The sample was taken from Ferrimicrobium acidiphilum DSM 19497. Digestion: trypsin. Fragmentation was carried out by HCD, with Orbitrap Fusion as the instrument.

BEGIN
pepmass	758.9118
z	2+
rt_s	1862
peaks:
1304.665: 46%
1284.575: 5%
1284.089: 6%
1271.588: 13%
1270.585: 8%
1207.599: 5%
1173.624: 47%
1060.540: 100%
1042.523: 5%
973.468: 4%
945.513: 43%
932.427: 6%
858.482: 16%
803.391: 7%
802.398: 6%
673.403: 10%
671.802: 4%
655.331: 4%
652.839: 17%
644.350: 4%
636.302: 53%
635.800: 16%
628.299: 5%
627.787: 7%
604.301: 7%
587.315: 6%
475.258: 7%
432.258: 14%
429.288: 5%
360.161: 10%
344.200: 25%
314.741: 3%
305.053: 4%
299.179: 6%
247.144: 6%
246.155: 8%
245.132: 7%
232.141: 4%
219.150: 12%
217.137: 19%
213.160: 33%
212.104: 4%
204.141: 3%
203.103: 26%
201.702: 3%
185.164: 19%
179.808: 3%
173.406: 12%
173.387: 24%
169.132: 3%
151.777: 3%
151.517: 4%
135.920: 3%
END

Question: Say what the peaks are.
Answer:
| m/z | ion |
|---|---|
| 246.155 | y2 |
| 432.258 | y4 |
| 673.403 | y6 |
| 858.482 | y8 |
| 945.513 | y9 |
| 1060.540 | y10 |
| 1173.624 | y11 |
| 587.315 | y11++ |
| 1304.665 | y12 |
| 652.839 | y12++ |
| 213.160 | b2 |
| 344.200 | b3 |
| 1042.523 | y10-H2O |
| 185.164 | a2 |
| 217.137 | int(MI-CO) |
| 245.132 | int(MI) |
| 360.161 | int(MID) |

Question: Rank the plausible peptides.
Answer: LVMIDSGQQLSVAR, probability 99%